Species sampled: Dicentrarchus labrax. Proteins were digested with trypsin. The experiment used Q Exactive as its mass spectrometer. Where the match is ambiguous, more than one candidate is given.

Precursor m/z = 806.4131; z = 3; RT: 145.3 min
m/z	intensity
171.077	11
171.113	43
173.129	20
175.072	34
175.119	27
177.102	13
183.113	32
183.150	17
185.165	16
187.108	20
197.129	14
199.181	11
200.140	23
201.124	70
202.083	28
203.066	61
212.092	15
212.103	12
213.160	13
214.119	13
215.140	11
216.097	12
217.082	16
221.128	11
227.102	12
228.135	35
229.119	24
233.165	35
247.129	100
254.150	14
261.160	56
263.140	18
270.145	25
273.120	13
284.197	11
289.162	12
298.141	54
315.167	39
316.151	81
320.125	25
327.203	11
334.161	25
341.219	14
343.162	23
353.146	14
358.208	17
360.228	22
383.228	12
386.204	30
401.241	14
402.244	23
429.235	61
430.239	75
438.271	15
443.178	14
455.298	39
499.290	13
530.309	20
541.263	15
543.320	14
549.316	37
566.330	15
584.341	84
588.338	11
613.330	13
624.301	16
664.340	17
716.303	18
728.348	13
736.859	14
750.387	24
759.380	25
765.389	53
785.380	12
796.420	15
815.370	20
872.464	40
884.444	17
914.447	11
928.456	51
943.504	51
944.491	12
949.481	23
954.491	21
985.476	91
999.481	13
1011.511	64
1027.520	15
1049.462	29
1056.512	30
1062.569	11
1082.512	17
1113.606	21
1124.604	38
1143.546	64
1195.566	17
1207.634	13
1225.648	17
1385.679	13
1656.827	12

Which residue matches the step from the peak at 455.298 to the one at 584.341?
For a gap of 129.043, the match is glutamate (E), with residue mass 129.043.

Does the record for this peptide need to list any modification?
Yes - carbamidomethylation on C13.

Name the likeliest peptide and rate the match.
KINVEPDGTGLTC[+57.0215]SLASNILSDL (99%)

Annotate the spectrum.
247.13 is y2; 584.34 is b5; 316.15 is y3-H2O; 1011.51 is b10; 429.24 is y4-H2O; 315.17 is int(SNI); 455.30 is b4; 1124.60 is b11; 386.20 is int(LASN); 334.16 is y3; 229.12 is y2-H2O; 343.16 is int(NVE); 954.49 is b9; 1225.65 is b12; 438.27 is b4-NH3; 541.26 is int(PDGTGL); 796.42 is b7; 566.33 is b5-H2O; 341.22 is int(NIL); 736.86 is b14++; 273.12 is int(ASN); 613.33 is b12++; 1385.68 is b13; 728.35 is b14-NH3++; 1207.63 is b12-H2O; 1656.83 is b16; 216.10 is int(GTG); 327.20 is int(INV)

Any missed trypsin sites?
1, on the C-terminal side of K1.

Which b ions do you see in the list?
b4, b5, b7, b9, b10, b11, b12, b13, b14 and b16.